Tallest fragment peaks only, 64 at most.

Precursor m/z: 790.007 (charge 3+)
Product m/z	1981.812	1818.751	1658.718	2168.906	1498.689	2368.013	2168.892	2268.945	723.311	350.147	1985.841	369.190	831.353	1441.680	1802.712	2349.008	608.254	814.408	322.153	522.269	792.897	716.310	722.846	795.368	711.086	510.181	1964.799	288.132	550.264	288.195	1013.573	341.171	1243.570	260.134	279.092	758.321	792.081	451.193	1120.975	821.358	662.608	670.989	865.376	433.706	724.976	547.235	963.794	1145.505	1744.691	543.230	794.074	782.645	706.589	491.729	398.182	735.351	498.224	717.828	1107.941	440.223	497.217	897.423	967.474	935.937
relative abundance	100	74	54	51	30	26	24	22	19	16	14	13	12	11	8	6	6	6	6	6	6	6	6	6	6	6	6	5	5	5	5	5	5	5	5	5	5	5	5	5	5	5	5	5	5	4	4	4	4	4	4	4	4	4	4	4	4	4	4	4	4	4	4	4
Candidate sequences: {"VTWYC[+57.0215]C[+57.0215]GPTVYDASHMGHAR": "90%"}
Formula: C102H146N30O30S3
Monoisotopic mass: 2366.9983 Da
Explained intensity: 51%
Cleavages seen: 8 of 19
Stretches of unproven order: T2-W3, G7-T9, V10-D12, S14-R20
Fragment ions:
  795.368 y7
  433.706 y8++
  1243.570 y11
  1498.689 y14
  1658.718 y15
  1818.751 y16
  1981.812 y17
  2268.945 y19
  550.264 b4
  1964.799 y17-NH3
  369.190 b3-H2O
  522.269 a4
  2368.013 precursor
  288.132 internal TW
  510.181 internal WYC[+57.0215]

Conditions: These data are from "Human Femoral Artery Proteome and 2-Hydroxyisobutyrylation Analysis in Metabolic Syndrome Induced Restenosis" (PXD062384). Taxonomy: Homo sapiens. Digested with trypsin. Source instrument: timsTOF Pro. Fragments with a clear isotope pattern were recalculated as singly charged ions.